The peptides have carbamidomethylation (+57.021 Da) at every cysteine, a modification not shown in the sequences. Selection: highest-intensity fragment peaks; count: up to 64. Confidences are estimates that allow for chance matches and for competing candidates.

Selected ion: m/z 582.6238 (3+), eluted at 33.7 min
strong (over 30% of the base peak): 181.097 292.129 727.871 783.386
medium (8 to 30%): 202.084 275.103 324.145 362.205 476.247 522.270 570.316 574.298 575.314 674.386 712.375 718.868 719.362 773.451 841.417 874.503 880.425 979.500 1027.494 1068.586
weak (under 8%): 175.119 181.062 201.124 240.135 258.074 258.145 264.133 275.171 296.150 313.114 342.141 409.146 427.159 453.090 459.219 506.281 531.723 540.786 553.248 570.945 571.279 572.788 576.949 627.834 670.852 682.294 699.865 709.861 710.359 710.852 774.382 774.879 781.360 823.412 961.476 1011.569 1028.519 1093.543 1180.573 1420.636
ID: YQGGSNAGHTVVVNSQK, probability 99%
Theoretical neutral mass: 1744.8493 Da; Neutral mass: 1744.850 Da; Stretches of unproven order: Y1-Q2, S5-N6, Q16-K17
Assigned peaks: internal TV at 201.124 | internal SN at 202.084 | y2-NH3 at 258.145 | a2 at 264.133 | b2-NH3 at 275.103 | y2 at 275.171 | b2 at 292.129 | y3 at 362.205 | y4-NH3 at 459.219 | y4 at 476.247 | y9²⁺ at 506.281 | y11²⁺ at 570.316 | y5 at 575.314 | parent-NH3³⁺ at 576.949 | y13²⁺ at 670.852 | y6 at 674.386 | y15-H2O²⁺ at 718.868 | y15-NH3²⁺ at 719.362 | y15²⁺ at 727.871 | y7 at 773.451 | y16-NH3²⁺ at 783.386 | y8 at 874.503 | y9 at 1011.569 | y10 at 1068.586

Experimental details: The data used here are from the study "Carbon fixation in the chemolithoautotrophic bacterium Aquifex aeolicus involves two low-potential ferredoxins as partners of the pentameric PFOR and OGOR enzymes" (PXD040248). The sample was prepared from Aquifex aeolicus. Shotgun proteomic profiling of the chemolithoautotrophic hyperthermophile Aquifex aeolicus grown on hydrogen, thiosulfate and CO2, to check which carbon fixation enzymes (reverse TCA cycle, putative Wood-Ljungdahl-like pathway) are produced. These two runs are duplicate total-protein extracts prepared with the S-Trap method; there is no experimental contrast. Sample details: strain: VF5; material: cells; medium: SME mineral medium with thiosulfate under H2/CO2; time: late exponential phase; extract: total protein extract (5% SDS), S-Trap digestion. The enzyme used for digestion was trypsin. Tandem mass spectra were obtained on Q Exactive by means of HCD fragmentation.